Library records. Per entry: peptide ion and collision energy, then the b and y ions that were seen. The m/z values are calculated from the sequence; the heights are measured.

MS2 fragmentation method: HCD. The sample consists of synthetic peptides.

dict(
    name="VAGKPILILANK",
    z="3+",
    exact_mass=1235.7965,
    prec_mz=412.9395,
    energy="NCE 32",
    peak_list=[(147.113, 236, "y(1)"), (171.113, 304, "b(2)"), (223.142, 26, "y(4)^2"), (228.134, 20, "b(3)"), (261.156, 619, "y(2)"), (279.684, 14, "y(5)^2"), (332.193, 755, "y(3)"), (356.229, 89, "b(4)"), (441.295, 259, "y(8)^2"), (445.277, 999, "y(4)"), (453.282, 35, "b(5)"), (505.342, 43, "y(9)^2"), (533.853, 15, "y(10)^2"), (558.361, 546, "y(5)"), (566.366, 329, "b(6)"), (569.371, 82, "y(11)^2"), (671.445, 502, "y(6)"), (679.450, 434, "b(7)"), (784.529, 117, "y(7)"), (792.534, 65, "b(8)"), (881.582, 941, "y(8)")]
)

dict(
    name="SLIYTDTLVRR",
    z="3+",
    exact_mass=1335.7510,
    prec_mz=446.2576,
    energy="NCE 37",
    peak_list=[(175.119, 502, "y(1)"), (201.123, 373, "b(2)"), (215.648, 10, "y(3)^2"), (272.190, 24, "y(4)^2"), (322.714, 912, "y(5)^2"), (331.220, 35, "y(2)"), (380.227, 98, "y(6)^2"), (430.288, 70, "y(3)"), (430.751, 376, "y(7)^2"), (512.283, 999, "y(8)^2"), (543.373, 38, "y(4)"), (568.825, 586, "y(9)^2"), (644.420, 128, "y(5)"), (759.447, 65, "y(6)"), (860.495, 110, "y(7)"), (1006.546, 127, "b(9)"), (1023.558, 37, "y(8)")]
)

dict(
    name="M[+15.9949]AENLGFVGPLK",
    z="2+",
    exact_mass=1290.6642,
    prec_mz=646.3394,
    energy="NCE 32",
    peak_list=[(147.113, 186, "y(1)"), (219.080, 728, "b(2)"), (260.197, 55, "y(2)"), (348.122, 406, "b(3)"), (357.250, 343, "y(3)"), (359.218, 50, "y(7)^2"), (414.271, 991, "y(4)"), (462.165, 164, "b(4)"), (513.340, 372, "y(5)"), (575.249, 160, "b(5)"), (632.271, 27, "b(6)"), (660.408, 177, "y(6)"), (717.429, 999, "y(7)"), (779.339, 23, "b(7)"), (830.513, 322, "y(8)"), (878.408, 21, "b(8)"), (935.429, 16, "b(9)"), (944.556, 540, "y(9)"), (1073.599, 386, "y(10)"), (1144.636, 122, "y(11)")]
)

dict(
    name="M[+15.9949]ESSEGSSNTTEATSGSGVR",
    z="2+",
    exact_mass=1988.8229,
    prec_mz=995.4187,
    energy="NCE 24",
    peak_list=[(175.119, 216, "y(1)"), (274.187, 57, "y(2)"), (277.085, 714, "b(2)"), (331.209, 191, "y(3)"), (364.117, 379, "b(3)"), (418.241, 88, "y(4)"), (451.149, 145, "b(4)"), (475.262, 428, "y(5)"), (562.294, 719, "y(6)"), (580.192, 418, "b(5)"), (637.213, 128, "b(6)"), (663.342, 687, "y(7)"), (724.245, 201, "b(7)"), (734.379, 904, "y(8)"), (811.277, 79, "b(8)"), (813.864, 95, "y(17)^2"), (857.380, 380, "y(18)^2"), (863.422, 480, "y(9)"), (925.320, 110, "b(9)"), (964.469, 689, "y(10)"), (1026.368, 177, "b(10)"), (1065.517, 506, "y(11)"), (1127.416, 101, "b(11)"), (1179.560, 407, "y(12)"), (1256.458, 183, "b(12)"), (1266.592, 705, "y(13)"), (1327.495, 219, "b(13)"), (1353.624, 284, "y(14)"), (1410.646, 999, "y(15)"), (1428.543, 94, "b(14)"), (1539.688, 285, "y(16)"), (1626.720, 228, "y(17)"), (1713.752, 209, "y(18)")]
)

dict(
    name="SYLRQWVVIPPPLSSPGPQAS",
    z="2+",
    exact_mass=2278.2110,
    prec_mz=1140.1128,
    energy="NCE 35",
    peak_list=[(251.103, 52, "b(2)"), (305.146, 23, "y(3)"), (364.187, 28, "b(3)"), (402.198, 327, "y(4)"), (459.220, 83, "y(5)"), (520.288, 167, "b(4)"), (556.273, 999, "y(6)"), (643.305, 152, "y(7)"), (648.346, 59, "b(5)"), (834.426, 75, "b(6)"), (843.421, 18, "y(9)"), (933.494, 263, "b(7)"), (940.473, 88, "y(10)"), (1032.562, 728, "b(8)"), (1037.526, 305, "y(11)"), (1087.591, 13, "b(20)^2"), (1134.579, 478, "y(12)"), (1145.647, 530, "b(9)"), (1242.699, 33, "b(10)"), (1549.889, 16, "b(13)"), (1636.921, 15, "b(14)"), (1723.953, 33, "b(15)")]
)

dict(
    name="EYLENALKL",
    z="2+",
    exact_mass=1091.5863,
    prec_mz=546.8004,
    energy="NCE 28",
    peak_list=[(132.102, 331, "y(1)"), (260.197, 999, "y(2)"), (293.113, 440, "b(2)"), (344.205, 11, "y(6)^2"), (373.281, 246, "y(3)"), (400.747, 151, "y(7)^2"), (406.197, 63, "b(3)"), (444.318, 254, "y(4)"), (482.279, 44, "y(8)^2"), (535.240, 16, "b(4)"), (558.361, 719, "y(5)"), (649.283, 10, "b(5)"), (687.404, 999, "y(6)"), (720.320, 66, "b(6)"), (800.488, 814, "y(7)"), (963.551, 72, "y(8)")]
)